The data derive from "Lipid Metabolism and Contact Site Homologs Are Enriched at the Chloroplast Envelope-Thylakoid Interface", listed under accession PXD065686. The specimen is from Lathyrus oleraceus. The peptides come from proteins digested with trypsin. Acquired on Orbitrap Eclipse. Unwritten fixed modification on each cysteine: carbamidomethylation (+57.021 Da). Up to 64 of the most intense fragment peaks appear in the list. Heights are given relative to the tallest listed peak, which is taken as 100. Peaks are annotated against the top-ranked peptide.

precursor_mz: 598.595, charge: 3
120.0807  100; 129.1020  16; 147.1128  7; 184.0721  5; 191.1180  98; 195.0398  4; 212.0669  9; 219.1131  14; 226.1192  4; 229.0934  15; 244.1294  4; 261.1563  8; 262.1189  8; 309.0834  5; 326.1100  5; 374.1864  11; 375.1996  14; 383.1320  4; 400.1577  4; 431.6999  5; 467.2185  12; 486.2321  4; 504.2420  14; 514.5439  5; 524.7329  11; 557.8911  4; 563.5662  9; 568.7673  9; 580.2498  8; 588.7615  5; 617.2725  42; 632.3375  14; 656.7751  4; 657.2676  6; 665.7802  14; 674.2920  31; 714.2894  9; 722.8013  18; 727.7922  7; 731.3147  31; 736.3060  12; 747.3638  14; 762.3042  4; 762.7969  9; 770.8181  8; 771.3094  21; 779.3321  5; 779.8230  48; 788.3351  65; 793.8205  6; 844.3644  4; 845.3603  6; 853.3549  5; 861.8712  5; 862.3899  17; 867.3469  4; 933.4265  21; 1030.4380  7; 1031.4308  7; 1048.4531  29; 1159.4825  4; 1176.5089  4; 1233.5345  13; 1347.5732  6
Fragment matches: 147.1128 (y1+ +K), 261.1563 (y2+ +N), 375.1996 (y3+ +N), 504.2420 (y4+ +E), 632.3375 (y5+ +K), 747.3638 (y6+ +D), 374.1864 (y6++), 862.3899 (y7+ +D), 431.6999 (y7++), 933.4265 (y8+ +A), 467.2185 (y8++), 1048.4531 (y9+ +D), 524.7329 (y9++), 1176.5089 (y10+ +Q), 588.7615 (y10++), 1233.5345 (y11+ +G), 617.2725 (y11++), 1347.5732 (y12+ +N), 674.2920 (y12++), 731.3147 (y13++ +N), 788.3351 (y14++ +N), 861.8712 (y15++ +F), 219.1131 (b2+ +AF), 129.1020 (y1-H2O+), 244.1294 (y2-NH3+), 486.2321 (y4-H2O+), 845.3603 (y7-NH3+), 1030.4380 (y9-H2O+), 1031.4308 (y9-NH3+), 1159.4825 (y10-NH3+), 580.2498 (y10-NH3++), 665.7802 (y12-NH3++), 722.8013 (y13-NH3++), 779.3321 (y14-H2O++), 779.8230 (y14-NH3++), 853.3549 (y15-NH3++), 191.1180 (a2+), 229.0934 (internal NN), 262.1189 (internal FN), 400.1577 (internal NNNG), 120.0807 (immonium F)
ID: AFNNNGQDADDKENNK
ID confidence: 99%
Other possibilities: none found
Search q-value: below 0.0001 | Protein match: Uncharacterized protein (KIW84_052904, A0A9D4WRB0) | Organism: Pisum sativum